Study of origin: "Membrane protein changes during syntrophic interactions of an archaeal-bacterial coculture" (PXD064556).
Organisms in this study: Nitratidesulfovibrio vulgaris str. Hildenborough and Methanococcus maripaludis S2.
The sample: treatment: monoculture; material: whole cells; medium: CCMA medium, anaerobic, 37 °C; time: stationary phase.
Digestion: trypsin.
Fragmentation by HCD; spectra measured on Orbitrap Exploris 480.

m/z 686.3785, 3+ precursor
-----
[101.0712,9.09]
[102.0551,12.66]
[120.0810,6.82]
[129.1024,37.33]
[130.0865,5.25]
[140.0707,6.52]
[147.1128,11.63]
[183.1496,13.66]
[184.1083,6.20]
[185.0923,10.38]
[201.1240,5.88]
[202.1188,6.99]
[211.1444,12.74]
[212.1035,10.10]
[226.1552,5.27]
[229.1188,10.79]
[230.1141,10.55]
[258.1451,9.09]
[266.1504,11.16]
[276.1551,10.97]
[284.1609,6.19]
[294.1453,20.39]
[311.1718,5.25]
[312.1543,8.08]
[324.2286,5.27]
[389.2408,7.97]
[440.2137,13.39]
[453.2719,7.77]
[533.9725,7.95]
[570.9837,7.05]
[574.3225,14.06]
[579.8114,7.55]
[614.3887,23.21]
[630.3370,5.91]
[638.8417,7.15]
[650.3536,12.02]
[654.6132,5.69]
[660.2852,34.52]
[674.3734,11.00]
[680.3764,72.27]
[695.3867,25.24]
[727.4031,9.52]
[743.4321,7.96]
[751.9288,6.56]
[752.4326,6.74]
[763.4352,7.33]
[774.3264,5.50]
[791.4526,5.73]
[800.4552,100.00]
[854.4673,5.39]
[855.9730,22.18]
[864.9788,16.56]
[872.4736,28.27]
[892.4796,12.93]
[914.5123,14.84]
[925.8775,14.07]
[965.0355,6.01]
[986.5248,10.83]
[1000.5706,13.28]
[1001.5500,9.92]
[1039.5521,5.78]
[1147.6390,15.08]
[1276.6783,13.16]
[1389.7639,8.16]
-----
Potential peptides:
#1 QTVEPIIEFKEEPKIEK: 0.99
Intensity explained: 79%; Cleavages seen: 15 of 16; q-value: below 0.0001; From protein: Flagella accessory protein D (flaD, Q6LWN9); Location: 160-176; Observed mass: 2056.114 Da; Residues whose order the peaks leave open: P13-K14
Peaks accounted for:
101.0712 → a1
102.0551 → immonium E
120.0810 → immonium F
129.1024 → y1-18
130.0865 → y1-17
147.1128 → y1
183.1496 → internal-PI-28
201.1240 → internal-TV
202.1188 → a2
211.1444 → internal-PI
212.1035 → b2-18
226.1552 → internal-PK
229.1188 → internal-VE
230.1141 → b2
258.1451 → y2-18
276.1551 → y2
311.1718 → b3-18
312.1543 → b3-17
324.2286 → internal-PII
389.2408 → y3
440.2137 → b4-18
453.2719 → internal-EPII
574.3225 → y9^2
614.3887 → y5
630.3370 → y10-17^2
638.8417 → y10^2
650.3536 → b6-18
680.3764 → precursor-18^3
695.3867 → y11^2
743.4321 → y6
751.9288 → y12^2
752.4326 → y12^2 iso1
763.4352 → b7-18
791.4526 → y13-18^2
800.4552 → y13^2
854.4673 → y7-18
855.9730 → y14-18^2
864.9788 → y14^2
872.4736 → y7
892.4796 → b8-18
914.5123 → y15^2
965.0355 → y16^2
1000.5706 → y8
1039.5521 → b9-18
1147.6390 → y9
1276.6783 → y10
1389.7639 → y11